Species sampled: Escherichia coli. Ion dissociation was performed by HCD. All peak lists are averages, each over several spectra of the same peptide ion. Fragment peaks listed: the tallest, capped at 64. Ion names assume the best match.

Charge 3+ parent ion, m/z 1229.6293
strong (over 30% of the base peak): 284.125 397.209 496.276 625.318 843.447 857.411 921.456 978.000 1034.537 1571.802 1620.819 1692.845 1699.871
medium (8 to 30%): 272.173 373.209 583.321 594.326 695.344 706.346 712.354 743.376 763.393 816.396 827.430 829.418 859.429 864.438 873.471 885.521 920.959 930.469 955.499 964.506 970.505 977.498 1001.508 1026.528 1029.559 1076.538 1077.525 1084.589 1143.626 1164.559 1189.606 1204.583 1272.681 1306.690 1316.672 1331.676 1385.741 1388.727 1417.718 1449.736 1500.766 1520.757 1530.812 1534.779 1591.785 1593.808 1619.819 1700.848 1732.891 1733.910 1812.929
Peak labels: 873.471 -> y7, 1029.559 -> y9, 1143.626 -> y10, 1272.681 -> y11, 1385.741 -> y12, 1500.766 -> y13, 1571.802 -> y14, 1699.871 -> y15, 1812.929 -> y16, 1619.819 -> y28 2+, 1733.910 -> y30 2+, 706.346 -> b12 2+, 955.499 -> y8-NH3, 1700.848 -> y15 isotope
Call: YGIDYLMKDKLAQFTSLQADLENGVNLEQTIR
Match confidence: 0.90
Calculated mass: 3685.8662 Da; Share of listed intensity explained: 20%; Bond coverage: 12 of 31; Protein's organism: Escherichia coli